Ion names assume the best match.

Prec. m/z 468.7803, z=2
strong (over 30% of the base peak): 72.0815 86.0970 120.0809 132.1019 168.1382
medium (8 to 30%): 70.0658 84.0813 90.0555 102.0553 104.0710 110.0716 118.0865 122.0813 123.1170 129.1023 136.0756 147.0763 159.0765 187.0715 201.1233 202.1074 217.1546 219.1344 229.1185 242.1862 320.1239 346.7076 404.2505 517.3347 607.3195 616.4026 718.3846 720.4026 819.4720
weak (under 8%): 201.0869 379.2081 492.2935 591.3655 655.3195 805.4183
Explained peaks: imm(V) at 72.0815, imm(L/I) at 86.0970, y1 at 118.0865, b6 at 720.4026, a2 at 201.1233, b5 at 607.3195, b2 at 229.1185, y2 at 217.1546, imm(H) at 110.0716, b7 at 819.4720, int(LHQL) at 492.2935, int(LHQ) at 379.2081
Sequences that fit:
  DLHQLLVV, probability 60%
  VEGLHAIVV, probability 10%
More than one peptide fits the precursor and some of the fragments.
Observed mass: 935.546 Da

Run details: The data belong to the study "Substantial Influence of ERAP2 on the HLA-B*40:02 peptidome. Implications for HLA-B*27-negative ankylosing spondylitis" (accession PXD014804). This sample is of Homo sapiens origin. The sample: strain: HMy2.C1R transfected with HLA-B*40:02; material: B lymphoblastoid cells; extract: HLA class I-bound peptides (W6/32 immunoaffinity, acid elution). Take into account that no protease digestion was applied to these peptides. Instrument and fragmentation method: Q Exactive, HCD.